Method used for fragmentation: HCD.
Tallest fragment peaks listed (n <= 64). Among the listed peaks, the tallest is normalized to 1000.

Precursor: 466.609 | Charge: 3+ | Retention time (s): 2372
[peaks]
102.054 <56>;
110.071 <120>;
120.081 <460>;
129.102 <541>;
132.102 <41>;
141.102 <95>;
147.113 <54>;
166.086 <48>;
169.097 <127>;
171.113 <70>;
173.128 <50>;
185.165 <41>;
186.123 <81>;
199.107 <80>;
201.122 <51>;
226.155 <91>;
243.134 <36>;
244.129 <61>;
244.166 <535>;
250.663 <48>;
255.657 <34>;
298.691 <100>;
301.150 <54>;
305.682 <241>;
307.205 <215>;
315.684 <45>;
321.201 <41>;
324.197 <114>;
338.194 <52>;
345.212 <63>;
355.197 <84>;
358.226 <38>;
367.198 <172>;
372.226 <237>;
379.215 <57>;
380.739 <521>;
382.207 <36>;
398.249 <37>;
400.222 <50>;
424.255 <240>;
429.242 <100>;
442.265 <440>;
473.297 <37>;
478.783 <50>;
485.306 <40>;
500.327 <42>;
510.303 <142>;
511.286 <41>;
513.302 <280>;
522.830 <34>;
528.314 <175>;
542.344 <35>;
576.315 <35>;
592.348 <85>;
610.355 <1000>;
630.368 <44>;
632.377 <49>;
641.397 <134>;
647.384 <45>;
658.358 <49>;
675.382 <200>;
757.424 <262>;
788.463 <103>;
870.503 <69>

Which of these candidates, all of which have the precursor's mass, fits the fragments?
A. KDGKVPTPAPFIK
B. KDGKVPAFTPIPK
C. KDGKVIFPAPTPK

Answer: C

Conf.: 99%
Peak labels: 610.36 y6; 129.10 y1-H2O; 244.17 y2; 120.08 imm. F; 442.27 y4; 513.30 y5; 757.42 y7; 305.68 y6²⁺; 424.26 y4-H2O; 528.31 b5; 367.20 PAPT internal; 510.30 b5-H2O; 641.40 b6; 169.10 PA internal; 788.46 b7; 429.24 b4; 141.10 PA-CO internal; 226.16 y2-H2O; 592.35 y6-H2O; 186.12 GK internal; 199.11 PT internal; 171.11 PT-CO internal; 870.50 y8; 345.21 y3; 244.13 b2; 379.22 y7²⁺; 147.11 y1; 301.15 b3; 478.78 b9²⁺; 321.20 b6²⁺; 511.29 b5-NH3; 255.66 b5-H2O²⁺